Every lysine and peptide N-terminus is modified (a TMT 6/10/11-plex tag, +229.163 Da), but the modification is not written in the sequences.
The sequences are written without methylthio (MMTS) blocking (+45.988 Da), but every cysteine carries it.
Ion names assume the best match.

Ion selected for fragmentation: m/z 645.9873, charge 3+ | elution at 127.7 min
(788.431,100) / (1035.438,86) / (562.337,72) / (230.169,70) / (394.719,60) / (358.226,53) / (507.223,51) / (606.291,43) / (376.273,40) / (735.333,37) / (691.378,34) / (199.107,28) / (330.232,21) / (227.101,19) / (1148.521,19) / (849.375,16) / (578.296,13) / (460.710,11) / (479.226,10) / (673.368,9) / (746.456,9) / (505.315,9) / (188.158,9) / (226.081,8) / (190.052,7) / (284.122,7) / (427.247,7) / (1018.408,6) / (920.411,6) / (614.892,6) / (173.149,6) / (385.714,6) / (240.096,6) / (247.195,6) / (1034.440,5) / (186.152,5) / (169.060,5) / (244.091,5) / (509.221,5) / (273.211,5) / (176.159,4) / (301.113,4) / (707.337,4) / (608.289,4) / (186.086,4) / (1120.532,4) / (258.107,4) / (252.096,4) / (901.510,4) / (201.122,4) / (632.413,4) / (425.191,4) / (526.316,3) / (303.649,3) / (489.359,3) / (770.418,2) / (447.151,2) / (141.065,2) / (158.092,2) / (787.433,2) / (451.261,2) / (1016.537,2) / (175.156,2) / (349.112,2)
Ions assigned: 376.27 [y1], 505.32 [y2], 562.34 [y3], 691.38 [y4], 788.43 [y5], 394.72 [y5 2+], 901.51 [y6], 451.26 [y6 2+], 1016.54 [y7], 358.23 [b1], 507.22 [b2], 606.29 [b3], 735.33 [b4], 849.38 [b5], 920.41 [b6], 1035.44 [b7], 1148.52 [b8], 673.37 [y4-H2O], 770.42 [y5-H2O], 385.71 [y5-H2O 2+], 1018.41 [b7-NH3], 330.23 [a1], 479.23 [a2], 578.30 [a3], 707.34 [a4], 1120.53 [a8], 158.09 [internal-NA-CO], 186.09 [internal-NA], 199.11 [internal-PE-CO], 226.08 [internal-EN-H2O], 227.10 [internal-PE], 244.09 [internal-EN], 284.12 [internal-PEG], 301.11 [internal-NAD], 230.17 [intact tag]
Proposed peptides:
#1 QCVENADLPEGEK: 0.99
Modifications: only the fixed ones; Calculated mass: 1934.9483 Da; Error: -4.3 ppm; Intensity explained: 86%; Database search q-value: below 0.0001; Precursor neutral mass: 1934.940 Da

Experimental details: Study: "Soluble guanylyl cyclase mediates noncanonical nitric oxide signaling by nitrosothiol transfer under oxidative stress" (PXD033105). The study covers Mus musculus and Rattus norvegicus. The proteins underwent trypsin digestion. Acquired on Q Exactive HF.